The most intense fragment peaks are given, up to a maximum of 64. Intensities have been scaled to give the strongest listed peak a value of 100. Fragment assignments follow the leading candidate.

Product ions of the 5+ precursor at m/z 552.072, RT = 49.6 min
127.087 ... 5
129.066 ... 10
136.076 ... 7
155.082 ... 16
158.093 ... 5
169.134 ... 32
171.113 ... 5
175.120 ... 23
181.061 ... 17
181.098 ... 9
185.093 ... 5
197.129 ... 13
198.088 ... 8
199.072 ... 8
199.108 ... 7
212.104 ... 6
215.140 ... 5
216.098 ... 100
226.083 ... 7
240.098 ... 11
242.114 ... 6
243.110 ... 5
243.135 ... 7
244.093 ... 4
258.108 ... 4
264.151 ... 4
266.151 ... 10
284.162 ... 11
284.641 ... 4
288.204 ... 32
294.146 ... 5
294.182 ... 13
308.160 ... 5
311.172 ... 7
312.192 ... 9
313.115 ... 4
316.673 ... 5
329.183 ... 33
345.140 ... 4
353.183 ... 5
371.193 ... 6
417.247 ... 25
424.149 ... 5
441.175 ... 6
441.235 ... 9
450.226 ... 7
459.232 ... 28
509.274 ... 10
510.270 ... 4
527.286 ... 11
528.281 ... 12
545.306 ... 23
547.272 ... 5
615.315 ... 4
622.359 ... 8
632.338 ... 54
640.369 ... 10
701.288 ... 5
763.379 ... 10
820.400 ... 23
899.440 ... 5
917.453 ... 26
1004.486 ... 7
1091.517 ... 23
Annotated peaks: [(175.12, "y1 +R"), (288.20, "y2 +L"), (417.25, "y3 +E"), (545.31, "y4 +Q"), (632.34, "y5 +S"), (316.67, "y5++"), (763.38, "y6 +M"), (820.40, "y7 +G"), (917.45, "y8 +P"), (459.23, "y8++"), (1004.49, "y9 +S"), (1091.52, "y10 +S"), (216.10, "b2 +SQ"), (329.18, "b3 +L"), (527.29, "b5 +PT"), (640.37, "b6 +L"), (158.09, "y1-NH3"), (528.28, "y4-NH3"), (264.15, "y4-H2O++"), (615.32, "y5-NH3"), (308.16, "y5-NH3++"), (899.44, "y8-H2O"), (450.23, "y8-H2O++"), (198.09, "b2-H2O"), (199.07, "b2-NH3"), (311.17, "b3-H2O"), (509.27, "b5-H2O"), (622.36, "b6-H2O"), (127.09, "int(PG-CO)"), (155.08, "int(PG)"), (169.13, "int(PV-CO)"), (171.11, "int(PT-CO)"), (181.10, "int(PT-H2O)"), (185.09, "int(SP)"), (197.13, "int(PV)"), (199.11, "int(PT)"), (212.10, "int(NP)"), (215.14, "int(TL)"), (240.10, "int(EQ-H2O)"), (242.11, "int(SPG)"), (243.11, "int(QN)"), (243.14, "int(LE)"), (244.09, "int(QD)"), (258.11, "int(EQ)"), (266.15, "int(PVS-H2O)"), (284.16, "int(PVS)"), (294.18, "int(LPT-H2O)"), (312.19, "int(LPT)"), (345.14, "int(SQE)"), (353.18, "int(LEQ-H2O)"), (371.19, "int(LEQ)"), (441.24, "int(PTLE)")]
Best candidate: SQLPTLEQDGGTQNPVSSPGMSQELR [99%]
Modified residues: none | Elemental formula: C113H186N34O44S | Calculated mass: 2755.3083 Da | Matched intensity: 90% | Protein's organism: Homo sapiens

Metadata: The biological material was derived from Homo sapiens. Experimental condition: strain: HEK293T; material: cells; genotype: Flag-YAP with HA-TAK1 kinase-dead overexpression; extract: anti-Flag immunoprecipitate (YAP). Protease for the digest: trypsin. Instrument = LTQ Orbitrap Elite; fragmentation = HCD.